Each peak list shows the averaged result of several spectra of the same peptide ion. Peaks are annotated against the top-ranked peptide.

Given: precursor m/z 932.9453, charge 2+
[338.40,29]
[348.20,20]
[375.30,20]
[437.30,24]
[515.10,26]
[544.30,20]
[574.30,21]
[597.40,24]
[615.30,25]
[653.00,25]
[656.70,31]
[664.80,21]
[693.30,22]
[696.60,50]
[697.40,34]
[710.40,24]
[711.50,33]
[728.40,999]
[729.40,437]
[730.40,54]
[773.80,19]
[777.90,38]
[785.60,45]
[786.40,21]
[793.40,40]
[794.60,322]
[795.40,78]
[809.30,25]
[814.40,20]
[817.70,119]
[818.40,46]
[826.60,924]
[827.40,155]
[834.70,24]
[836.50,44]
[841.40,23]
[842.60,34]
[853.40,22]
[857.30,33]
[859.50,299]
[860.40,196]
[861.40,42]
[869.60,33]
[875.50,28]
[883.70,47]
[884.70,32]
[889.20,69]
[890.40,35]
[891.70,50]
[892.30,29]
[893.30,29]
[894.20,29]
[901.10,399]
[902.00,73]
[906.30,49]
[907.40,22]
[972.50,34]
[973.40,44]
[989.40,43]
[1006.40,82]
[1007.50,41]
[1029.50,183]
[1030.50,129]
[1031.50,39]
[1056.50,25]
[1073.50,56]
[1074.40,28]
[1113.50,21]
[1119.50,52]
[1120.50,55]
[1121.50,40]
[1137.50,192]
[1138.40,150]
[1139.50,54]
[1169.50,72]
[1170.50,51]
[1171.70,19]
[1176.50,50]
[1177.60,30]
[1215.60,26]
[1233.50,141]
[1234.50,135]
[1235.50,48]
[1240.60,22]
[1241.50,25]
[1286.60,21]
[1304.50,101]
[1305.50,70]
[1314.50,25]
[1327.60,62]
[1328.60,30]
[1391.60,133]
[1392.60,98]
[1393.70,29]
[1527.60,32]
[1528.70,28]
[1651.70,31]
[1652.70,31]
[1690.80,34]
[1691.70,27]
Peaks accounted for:
- y3 +VYR, 437.30
- y4 +H, 574.30
- y6 +PG, 728.40
- y7 +M, 859.50
- y8 +L, 972.50
- y9 +G, 1029.50
- y10 +M(+15.99), 1176.50
- y11 +G, 1233.50
- y12 +A, 1304.50
- y13 +S, 1391.60
- y15 +PY, 1651.70
- y15++, 826.60
- b10, 1006.40
- b11 +M, 1137.50
- b15, 1527.60
- b16 +Y, 1690.80
- y6-H2O, 710.40
- y7-H2O, 841.40
- y12-H2O, 1286.60
- b5-NH3, 544.30
- b6-NH3, 615.30
- b10-NH3, 989.40
- b11-H2O, 1119.50
- b11-NH3, 1120.50
- y6 isotope, 729.40
- y7 isotope, 860.40
- b10 isotope, 1007.50
- y9 isotope, 1030.50
- b11-NH3 isotope, 1121.50
- b11 isotope, 1138.40
- y10 isotope, 1177.60
- y12 isotope, 1305.50
- y13 isotope, 1392.60
- b15 isotope, 1528.70
- y15 isotope, 1652.70
- b16 isotope, 1691.70
Best candidate: VNPYSAGM(+15.99)GLMPGHVYR
Certainty: confident, 99%
Mods: oxidation on M8
Formula: C82H125N23O23S2
Theoretical neutral mass: 1863.8760 Da
Protein: 4-aminobutyrate aminotransferase GabT (gabT, P22256)
Organism: Escherichia coli
Stretches of unproven order: V1-N2, P3-Y4, P12-G13

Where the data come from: The sample is from Escherichia coli. How were the ions fragmented? By CID. Fragments were measured at unit resolution, so match them within 0.5 m/z.